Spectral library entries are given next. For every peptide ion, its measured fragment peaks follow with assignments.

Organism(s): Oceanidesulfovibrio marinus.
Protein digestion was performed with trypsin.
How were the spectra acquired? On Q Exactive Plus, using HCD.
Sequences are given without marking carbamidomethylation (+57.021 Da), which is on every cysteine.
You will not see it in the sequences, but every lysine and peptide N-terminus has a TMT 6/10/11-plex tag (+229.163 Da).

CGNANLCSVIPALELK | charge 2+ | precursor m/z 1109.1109
110.071 29
123.182 28
123.231 120
123.237 66
123.287 113
123.293 65
169.097 28 internal PA
175.156 28
188.159 28
220.532 32
220.542 35
220.552 27
230.170 329 intact tag
277.268 44
277.394 35
277.413 30
301.660 28
362.205 27 a1
370.188 31
376.275 484 y1
390.200 109 b1
411.224 44 internal PALE
447.222 45 b2
463.308 64
489.360 317 y2
561.265 120 b3
594.279 27
604.306 42 a4
618.403 162 y3
632.302 132 b4
722.916 57
731.487 100 y4
746.344 165 b5
831.435 32 a6
859.425 153 b6
893.528 70
898.575 44
899.576 999 y6
1012.660 201 y7
1019.458 117 b7
1045.533 47
1077.084 29
1088.486 44 b8-H2O
1100.105 106 precursor-H2O²⁺
1100.599 336 precursor-NH3²⁺
1106.494 96 b8
1111.727 40 y8
1177.561 33 a9
1187.544 53 b9-H2O
1198.767 79 y9
1205.562 312 b9
1290.642 36 a10
1301.618 32 b10-NH3
1318.645 588 b10
1358.791 107 y10
1471.874 54 y11
1585.921 52 y12
1599.821 36 b13
1656.949 38 y13
1728.859 57 b14
1841.948 36 b15
1988.054 30
2059.082 38
2060.088 96
Assignment confidence: secure

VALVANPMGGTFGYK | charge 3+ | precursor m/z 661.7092
102.055 38
120.081 345 F immonium
136.075 71 Y immonium
153.102 80
186.087 188 internal AN
201.105 149 internal PM-CO
216.098 50 internal GGT
221.128 45
229.100 100 internal PM
230.170 367 intact tag
248.180 42
277.118 67
286.122 149 internal PMG
306.717 55
315.259 75
317.160 40
329.238 73 b1
342.235 108
343.143 72 internal NPM
343.253 148
376.275 683 y1
399.257 119
400.275 113 b2
425.273 56
426.180 105
447.312 178
447.783 214
458.280 415
490.323 38
504.790 111
507.315 40
513.359 315 b3
523.343 70
533.301 44
539.338 273 y2
543.333 42
576.337 41
578.352 149 y3-H2O
584.804 67 y9-H2O²⁺
593.809 74 y9²⁺
596.360 794 y3
612.427 484 b4
633.399 57
644.381 43
683.464 472 b5
691.437 75
709.423 57
715.418 62
732.444 54
743.428 359 y4
752.487 39
769.512 66 a6
772.477 39
797.507 999 b6
822.506 55
844.475 67 y5
864.520 247
901.497 80 y6
940.508 117 y7-H2O
958.518 343 y7
979.548 46
1089.558 42 y8
1164.667 43
1166.680 44
Assignment confidence: secure